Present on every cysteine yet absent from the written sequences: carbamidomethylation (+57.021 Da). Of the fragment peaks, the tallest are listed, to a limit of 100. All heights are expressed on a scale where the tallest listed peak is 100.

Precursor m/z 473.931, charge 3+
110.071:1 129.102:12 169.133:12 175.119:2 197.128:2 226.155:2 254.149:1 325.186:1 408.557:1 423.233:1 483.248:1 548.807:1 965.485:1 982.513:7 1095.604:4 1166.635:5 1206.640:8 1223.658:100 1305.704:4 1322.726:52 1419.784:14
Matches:
1) PVGAIHNAESLRR [firm]
PTMs: none
Chemical formula: C60H102N22O18
Calculated mass: 1418.7742 Da
Intensity explained: 94%
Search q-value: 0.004
Protein match: Mitochondrial chaperone BCS1 (BCS1L, Q9Y276)
Location: 407-419
Taxon: Homo sapiens
Explained peaks: immonium H = 110.071; a2 = 169.133; y1 = 175.119; b2 = 197.128; a3 = 226.155; b3 = 254.149; b4 = 325.186; y11^3+ = 408.557; y7^2+ = 423.233; y8-17^2+ = 483.248; y8-17 = 965.485; y8 = 982.513; y9 = 1095.604; y10 = 1166.635; y11-17 = 1206.640; y11 = 1223.658; y12-17 = 1305.704; y12 = 1322.726; prec = 1419.784

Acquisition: The sample under study is from Homo sapiens. No protease was added before measurement. MS instrument: Orbitrap Fusion Lumos.